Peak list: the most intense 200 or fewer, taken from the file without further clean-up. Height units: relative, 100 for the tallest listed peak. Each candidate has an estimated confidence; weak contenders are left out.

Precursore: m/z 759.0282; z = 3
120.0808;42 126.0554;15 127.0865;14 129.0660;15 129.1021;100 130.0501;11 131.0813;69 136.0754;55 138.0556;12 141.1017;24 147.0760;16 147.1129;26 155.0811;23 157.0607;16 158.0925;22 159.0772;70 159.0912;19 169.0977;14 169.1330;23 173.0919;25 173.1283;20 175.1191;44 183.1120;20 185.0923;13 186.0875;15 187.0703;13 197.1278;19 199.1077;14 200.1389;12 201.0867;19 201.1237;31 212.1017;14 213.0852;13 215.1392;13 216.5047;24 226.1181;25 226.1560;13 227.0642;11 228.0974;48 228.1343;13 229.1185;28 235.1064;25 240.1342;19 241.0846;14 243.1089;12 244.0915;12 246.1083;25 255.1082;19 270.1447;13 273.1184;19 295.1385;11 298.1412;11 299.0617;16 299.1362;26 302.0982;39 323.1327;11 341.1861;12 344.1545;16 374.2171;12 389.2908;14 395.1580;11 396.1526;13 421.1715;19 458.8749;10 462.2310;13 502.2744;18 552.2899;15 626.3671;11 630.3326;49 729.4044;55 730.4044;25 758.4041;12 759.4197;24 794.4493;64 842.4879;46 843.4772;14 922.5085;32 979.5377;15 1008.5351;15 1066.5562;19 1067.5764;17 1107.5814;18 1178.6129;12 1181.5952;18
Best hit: SASANASLNDYDSHLVQQAQR, confident, 99%
PTMs: none | Monoisotopic mass: 2274.0625 Da | Error: +0.1 ppm | Cleavages seen: 11 of 20 | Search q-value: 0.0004 | Observed mass: 2274.063 Da | Residues the ladder does not order: S1-A2, A4-Y11, A19-Q20
Peak annotations: 175.1191 is y1 +R, 374.2171 is y3 +AQ, 502.2744 is y4 +Q, 630.3326 is y5 +Q, 729.4044 is y6 +V, 842.4879 is y7 +L, 979.5377 is y8 +H, 1066.5562 is y9 +S, 1181.5952 is y10 +D, 159.0772 is b2 +SA, 246.1083 is b3 +S, 158.0925 is y1-NH3, 228.0974 is b3-H2O, 299.1362 is b4-H2O, 131.0813 is a2, 255.1082 is internal-SAN-H2O, 273.1184 is internal-SAN, 344.1545 is internal-ASAN, 136.0754 is immonium Y, 730.4044 is y6 13C

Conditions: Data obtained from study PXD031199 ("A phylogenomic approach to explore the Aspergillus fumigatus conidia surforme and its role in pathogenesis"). Sample conditions: material: conidial surface peptides (trypsin shaving); medium: potato dextrose agar. The digest was prepared with trypsin. Mass spectrometer: Q Exactive HF.